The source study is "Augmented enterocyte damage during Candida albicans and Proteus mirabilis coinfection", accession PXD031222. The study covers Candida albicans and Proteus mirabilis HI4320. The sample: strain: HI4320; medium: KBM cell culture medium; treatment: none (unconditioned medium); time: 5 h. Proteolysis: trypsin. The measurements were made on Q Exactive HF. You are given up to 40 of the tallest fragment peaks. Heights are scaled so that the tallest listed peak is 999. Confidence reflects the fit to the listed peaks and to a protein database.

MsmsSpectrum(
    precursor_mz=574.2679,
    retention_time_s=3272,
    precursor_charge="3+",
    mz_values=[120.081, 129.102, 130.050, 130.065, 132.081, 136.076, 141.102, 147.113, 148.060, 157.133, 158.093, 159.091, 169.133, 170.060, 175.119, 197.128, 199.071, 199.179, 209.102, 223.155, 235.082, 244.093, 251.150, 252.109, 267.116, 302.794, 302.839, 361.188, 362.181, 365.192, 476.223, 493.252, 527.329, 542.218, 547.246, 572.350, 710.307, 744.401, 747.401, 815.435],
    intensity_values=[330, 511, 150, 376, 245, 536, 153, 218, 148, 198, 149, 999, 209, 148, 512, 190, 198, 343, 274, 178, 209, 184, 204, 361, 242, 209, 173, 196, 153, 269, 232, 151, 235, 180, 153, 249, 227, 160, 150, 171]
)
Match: QIHNC(cam)WLLNHAGEE [weak]
Neutral mass: 1719.782 Da
Annotated peaks: 148.060 [y1], 542.218 [y5], 493.252 [b4], 130.050 [y1-H2O], 362.181 [b3-NH3], 476.223 [b4-NH3], 159.091 [imm W]
Looks chimeric with: HLGADTDVPAGDIGVGAR (3+, m/z 574.29): 175.119 [y1], 251.150 [b2], 572.350 [y6], 710.307 [b7], 744.401 [y8], 815.435 [y9]